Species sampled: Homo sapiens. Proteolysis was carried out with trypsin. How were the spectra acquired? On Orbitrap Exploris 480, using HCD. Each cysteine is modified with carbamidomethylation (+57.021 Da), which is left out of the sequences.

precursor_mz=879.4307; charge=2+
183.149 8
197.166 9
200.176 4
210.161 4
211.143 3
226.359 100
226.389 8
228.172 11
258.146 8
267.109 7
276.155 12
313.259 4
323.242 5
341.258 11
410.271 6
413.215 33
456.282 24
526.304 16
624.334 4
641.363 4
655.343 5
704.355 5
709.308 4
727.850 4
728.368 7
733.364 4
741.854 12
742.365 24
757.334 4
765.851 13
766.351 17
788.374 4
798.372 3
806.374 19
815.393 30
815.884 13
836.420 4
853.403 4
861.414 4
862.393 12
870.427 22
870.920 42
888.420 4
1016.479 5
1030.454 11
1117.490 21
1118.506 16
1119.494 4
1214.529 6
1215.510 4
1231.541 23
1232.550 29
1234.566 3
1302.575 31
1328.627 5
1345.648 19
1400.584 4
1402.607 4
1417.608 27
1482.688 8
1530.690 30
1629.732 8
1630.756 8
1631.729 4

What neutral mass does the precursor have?
1756.847 Da. Working: subtract the proton mass 1.00728 from the m/z, then multiply by 2.

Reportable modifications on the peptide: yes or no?
Modifications to report: none.

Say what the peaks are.
y2 +EK	276.155
y3 +H	413.215
y4 +L	526.304
y5 +E	655.343
y6 +S	742.365
y7 +Q	870.427
y8 +C	1030.454
y9 +S	1117.490
y10 +N	1231.541
y11 +A	1302.575
y12 +D	1417.608
y12²⁺	709.308
y13 +L	1530.690
y13²⁺	765.851
y14 +V	1629.732
y14²⁺	815.393
b2 +KV	228.172
b3 +L	341.258
b4 +D	456.282
b6 +AN	641.363
b8 +SC	888.420
b9 +Q	1016.479
b11 +SE	1232.550
b12 +L	1345.648
b13 +H	1482.688
b13²⁺	741.854
b14²⁺ +E	806.374
y2-H2O	258.146
y7-NH3	853.403
y12-NH3	1400.584
y13-NH3²⁺	757.334
b2-H2O	210.161
b2-NH3	211.143
b3-H2O	323.242
b6-NH3	624.334
b11-H2O	1214.529
b11-NH3	1215.510
b12-NH3	1328.627
a2	200.176
a3	313.259
prec-NH3²⁺	870.920
int(HE)	267.109
y13²⁺ 13C	766.351

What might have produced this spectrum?
KVLDANSCQSELHEK (prob. 99%)

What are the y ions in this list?
y2, y3, y4, y5, y6, y7, y8, y9, y10, y11, y12, y13 and y14.

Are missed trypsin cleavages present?
The count is 1, after K1.

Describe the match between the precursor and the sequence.
A theoretical m/z of 879.4280 puts the error at +3.1 ppm.